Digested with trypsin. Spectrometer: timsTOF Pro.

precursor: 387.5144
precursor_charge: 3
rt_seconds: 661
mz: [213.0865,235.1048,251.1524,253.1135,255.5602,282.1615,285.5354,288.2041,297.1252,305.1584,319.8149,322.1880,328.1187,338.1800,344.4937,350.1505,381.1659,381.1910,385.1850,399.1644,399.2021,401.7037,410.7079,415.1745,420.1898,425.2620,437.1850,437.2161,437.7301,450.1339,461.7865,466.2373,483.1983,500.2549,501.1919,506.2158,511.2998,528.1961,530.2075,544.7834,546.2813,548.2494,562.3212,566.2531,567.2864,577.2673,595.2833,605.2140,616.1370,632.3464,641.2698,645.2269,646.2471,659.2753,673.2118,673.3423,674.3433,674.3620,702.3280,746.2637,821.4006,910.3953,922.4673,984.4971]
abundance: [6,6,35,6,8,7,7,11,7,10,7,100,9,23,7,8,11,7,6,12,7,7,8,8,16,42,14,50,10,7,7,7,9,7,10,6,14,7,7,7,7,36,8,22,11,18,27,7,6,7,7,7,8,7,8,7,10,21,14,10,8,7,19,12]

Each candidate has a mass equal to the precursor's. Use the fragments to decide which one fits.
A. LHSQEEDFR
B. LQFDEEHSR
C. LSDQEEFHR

Option A.

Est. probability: 0.99
Fragment annotation: y2 +FR at 322.19, y3 +D at 437.22, y4 +E at 566.25, y7 +SQE at 910.40, b2 +LH at 251.15, b3 +S at 338.18, b4 +Q at 466.24, b5 +E at 595.28, y2-NH3 at 305.16, y3-NH3 at 420.19, y4-H2O at 548.25, b5-H2O at 577.27, a5 at 567.29